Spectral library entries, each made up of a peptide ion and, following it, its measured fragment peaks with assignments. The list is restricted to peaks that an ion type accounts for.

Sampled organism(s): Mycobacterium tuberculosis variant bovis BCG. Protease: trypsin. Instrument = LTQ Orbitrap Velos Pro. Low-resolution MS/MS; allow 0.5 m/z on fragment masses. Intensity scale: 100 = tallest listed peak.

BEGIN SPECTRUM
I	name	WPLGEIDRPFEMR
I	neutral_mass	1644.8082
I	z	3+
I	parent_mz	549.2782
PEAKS
730.6[100] "y12(2+)",
625.5[54] "y10(2+)",
682.0[37] "y11(2+)",
532.4[37] "y8(2+)",
487.3[23] "y12(3+)",
306.2[12] "y2",
671.0[12] "b11(2+)",
418.3[9] "y6(2+)",
679.3[8] "y5",
284.1[3] "b2",
680.4[3] "y5 M+1"
END SPECTRUM
How sure: very strong

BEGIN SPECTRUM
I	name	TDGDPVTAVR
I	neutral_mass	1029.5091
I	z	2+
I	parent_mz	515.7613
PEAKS
642.4[100] "y6",
389.1[46] "b4",
814.4[33] "y8",
256.1[26] "b3-18 or y2-18",
506.8[21] "prec-18(2+)",
643.4[17] "y6 M+1",
371.1[16] "b4-18",
217.1[14] "b2",
446.3[10] "y4",
815.4[7] "y8 M+1",
175.1[6] "y1",
585.3[5] "b6",
345.2[5] "y3",
856.4[4] "b9",
545.4[4] "y5",
390.2[4] "b4 M+1",
189.1[3] "a2",
157.1[3] "y1-18",
465.2[2] "y9(2+)",
686.3[2] "b7",
567.3[2] "b6-18"
END SPECTRUM
How sure: very strong

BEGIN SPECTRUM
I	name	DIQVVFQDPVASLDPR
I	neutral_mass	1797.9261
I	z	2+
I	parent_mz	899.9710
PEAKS
1244.7[100] "y11",
969.6[74] "y9",
854.5[54] "y8",
1097.6[49] "y10",
555.3[45] "b5",
1212.6[40] "b11",
456.2[40] "b4",
1527.8[38] "b14",
702.4[34] "b6",
587.3[33] "y5",
1343.8[32] "y12",
272.1[27] "y2",
658.4[27] "y6",
1245.7[25] "y11 M+1",
1141.5[24] "b10",
1412.8[23] "b13",
945.5[20] "b8",
357.1[19] "b3",
830.4[18] "b7",
786.0[18] "y14(2+)",
1394.8[16] "b13-18",
1528.8[16] "b14 M+1",
970.6[14] "y9 M+1",
1299.7[12] "b12",
1098.7[11] "y10 M+1",
387.2[10] "y3",
1213.7[10] "b11 M+1",
1442.8[9] "y13",
1344.8[9] "y12 M+1",
1413.8[9] "b13 M+1",
1142.6[8] "b10 M+1",
1395.8[8] "b13-18 M+1",
855.6[8] "y8 M+1",
588.2[5] "y5 M+1",
703.4[4] "b6 M+1",
556.4[4] "b5 M+1",
831.5[4] "b7 M+1",
1080.5[4] "y10-17",
946.6[4] "b8 M+1",
757.5[3] "y7",
1443.9[3] "y13 M+1",
500.4[3] "y4",
928.4[3] "b8-17",
659.4[3] "y6 M+1",
1510.9[3] "b14-17",
428.3[3] "a4",
836.5[3] "y8-18",
640.3[2] "y6-18"
END SPECTRUM
How sure: very strong

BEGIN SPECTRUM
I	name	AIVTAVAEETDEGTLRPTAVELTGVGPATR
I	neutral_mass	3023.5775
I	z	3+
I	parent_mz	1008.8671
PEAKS
1263.0[100] "b25(2+)",
1291.5[86] "b26(2+)",
1368.8[71] "y14",
763.1[49] "y15(2+)",
1235.9[49] "y24(2+)",
1185.1[42] "b23(2+)",
1369.9[42] "y14 M+1",
1285.5[39] "y25(2+)",
1656.9[38] "b16",
1071.4[35] "y21(2+)",
819.7[33] "y16(2+)",
657.4[33] "y7",
501.3[31] "y5",
1200.5[31] "y23(2+)",
1135.9[29] "y22(2+)",
829.0[24] "b16(2+)",
1657.9[23] "b16 M+1",
1213.6[22] "b24(2+)",
1000.7[20] "y10",
963.4[20] "b19(2+) or y19(2+)",
1500.8[20] "b15",
1321.1[18] "y26(2+)",
758.4[17] "y8",
1134.5[15] "b22(2+)",
985.6[14] "b10",
898.6[14] "y18(2+)",
444.3[13] "y4",
1175.9[13] "b23-18(2+)",
1253.9[13] "b25-18(2+)",
1126.8[12] "y22-18(2+)",
870.4[11] "y17(2+)",
685.0[11] "y14(2+)",
1100.7[10] "b11",
1387.8[9] "b14",
1501.8[9] "b15 M+1",
1099.7[8] "y11",
1077.7[8] "b21(2+)",
1282.4[8] "b26-18(2+)",
1020.9[7] "y20(2+)",
1229.8[7] "b12",
626.3[6] "b7",
1375.2[6] "b28(2+)"
END SPECTRUM
How sure: very strong

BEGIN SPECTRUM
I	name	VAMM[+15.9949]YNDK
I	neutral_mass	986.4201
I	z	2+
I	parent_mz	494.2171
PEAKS
484.8[100] "prec-18(2+)",
409.2[82] "y6(2+)",
817.3[77] "y6",
686.2[29] "y5",
888.3[24] "y7",
818.3[21] "y6 M+1",
539.2[17] "y4",
444.8[15] "y7(2+)",
400.2[13] "y6-18(2+)",
171.1[12] "b2",
889.3[8] "y7 M+1",
449.2[8] "b4",
687.2[6] "y5 M+1",
376.1[5] "y3",
841.3[4] "b7",
302.1[4] "b3",
813.3[3] "a7",
540.2[3] "y4 M+1",
143.1[3] "a2",
359.2[3] "y3-17",
262.2[3] "y2",
842.3[3] "b7 M+1",
612.2[3] "b5",
726.3[2] "b6"
END SPECTRUM
How sure: very strong

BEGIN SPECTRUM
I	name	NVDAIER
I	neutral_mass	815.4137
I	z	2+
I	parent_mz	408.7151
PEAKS
603.4[100] "y5",
186.1[28] "a2",
214.1[22] "b2",
604.3[9] "y5 M+1",
488.3[6] "y4",
417.2[4] "y3",
329.2[3] "b3",
304.1[2] "y2",
351.8[2] "y6(2+)",
585.3[2] "y5-18",
513.3[2] "b5"
END SPECTRUM
How sure: very strong